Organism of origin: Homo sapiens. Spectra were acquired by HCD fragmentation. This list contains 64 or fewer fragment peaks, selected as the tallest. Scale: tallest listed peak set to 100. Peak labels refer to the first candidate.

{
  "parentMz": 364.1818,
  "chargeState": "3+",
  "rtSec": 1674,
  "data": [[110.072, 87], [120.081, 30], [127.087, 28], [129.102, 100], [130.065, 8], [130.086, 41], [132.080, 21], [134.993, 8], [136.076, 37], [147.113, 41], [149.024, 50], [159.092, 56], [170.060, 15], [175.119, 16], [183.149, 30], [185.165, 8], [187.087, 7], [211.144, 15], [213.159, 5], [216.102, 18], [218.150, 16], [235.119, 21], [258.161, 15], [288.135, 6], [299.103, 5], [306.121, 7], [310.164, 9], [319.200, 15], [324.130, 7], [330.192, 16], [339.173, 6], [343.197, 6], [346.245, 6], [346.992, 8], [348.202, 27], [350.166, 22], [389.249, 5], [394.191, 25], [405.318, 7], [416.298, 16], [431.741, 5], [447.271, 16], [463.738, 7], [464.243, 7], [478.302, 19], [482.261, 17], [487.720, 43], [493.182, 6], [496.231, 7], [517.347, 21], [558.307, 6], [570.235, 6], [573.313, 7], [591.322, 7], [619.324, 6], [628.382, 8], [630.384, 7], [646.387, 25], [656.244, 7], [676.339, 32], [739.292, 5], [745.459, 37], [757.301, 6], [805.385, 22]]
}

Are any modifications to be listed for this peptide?
No reportable modification.

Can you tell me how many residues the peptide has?
A total of 9 residues.

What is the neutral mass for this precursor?
1089.524 Da, obtained as 3 × (m/z − 1.00728).

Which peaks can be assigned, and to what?
147.113 [y1 +K]; 218.150 [y2 +A]; 319.200 [y3 +T]; 482.261 [y4 +Y]; 619.324 [y5 +H]; 310.164 [y5 2+]; 676.339 [y6 +G]; 805.385 [y7 +E]; 496.231 [y8 2+ +W]; 129.102 [y1-H2O]; 130.086 [y1-NH3]; 394.191 [y7-H2O 2+]; 487.720 [y8-NH3 2+]; 258.161 [a2]; 306.121 [EGH-H2O internal]; 324.130 [EGH internal]; 110.072 [immonium H]; 136.076 [immonium Y]; 159.092 [immonium W]

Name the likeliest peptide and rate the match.
VWEGHYTAK
Confidence: 99%
Lower-ranked matches: none close

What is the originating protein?
Serine/threonine-protein kinase PDIK1L (PDIK1L, Q8N165), residues 229 to 237 (not unique: other genes encoding it, 1).